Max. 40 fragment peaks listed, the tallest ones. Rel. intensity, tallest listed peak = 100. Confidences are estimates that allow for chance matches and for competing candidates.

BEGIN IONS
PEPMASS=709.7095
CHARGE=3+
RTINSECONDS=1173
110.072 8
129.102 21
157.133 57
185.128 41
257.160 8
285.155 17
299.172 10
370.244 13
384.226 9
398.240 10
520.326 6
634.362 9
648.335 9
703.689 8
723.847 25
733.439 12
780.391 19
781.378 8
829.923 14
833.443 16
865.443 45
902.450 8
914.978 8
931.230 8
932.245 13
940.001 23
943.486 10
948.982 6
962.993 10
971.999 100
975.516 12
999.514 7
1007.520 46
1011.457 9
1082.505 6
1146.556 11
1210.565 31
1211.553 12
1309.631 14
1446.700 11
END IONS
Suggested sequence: LAGGVAVIHVGAATETEM[Oxidation]KEK
Confidence: 0.99
Mods: oxidation on M18
Elemental formula: C91H155N25O31S
Calculated monoisotopic mass: 2126.1042 Da
Backbone bonds with an ion: 13 of 20
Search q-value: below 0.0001
From protein: Chaperonin GroEL (groEL, B2UKV8)
Species: Akkermansia muciniphila
Observed mass: 2126.107 Da
Residues whose order the peaks leave open: G11-A12, T14-E15, T16-K21
Assignments:
y6 781.378
y8 1011.457
y9 1082.505
y11 1210.565
y12 1309.631
y13 1446.700
y13++ 723.847
y14++ 780.391
y15++ 829.923
y16++ 865.443
y17++ 914.978
y18++ 943.486
y19++ 971.999
y19+++ 648.335
y20++ 1007.520
b2 185.128
b4 299.172
b5 398.240
y1-H2O 129.102
y16-CH4SO++ 833.443
y19-CH4SO++ 940.001
y19-H2O++ 962.993
y20-CH4SO++ 975.516
a2 157.133
a5 370.244
int(AGGV) 285.155
imm(H) 110.072

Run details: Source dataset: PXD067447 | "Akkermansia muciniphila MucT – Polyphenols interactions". Source species: Akkermansia muciniphila ATCC BAA-835. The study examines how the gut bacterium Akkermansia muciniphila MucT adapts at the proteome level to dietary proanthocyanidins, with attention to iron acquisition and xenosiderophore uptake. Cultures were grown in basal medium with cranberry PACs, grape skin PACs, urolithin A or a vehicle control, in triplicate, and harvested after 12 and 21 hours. Sample details: strain: MucT (ATCC BAA-835); material: cells; medium: basal medium; treatment: vehicle control; time: 12 h. The sample was digested using trypsin. The instrument was Orbitrap Exploris 480, and the fragmentation method was HCD.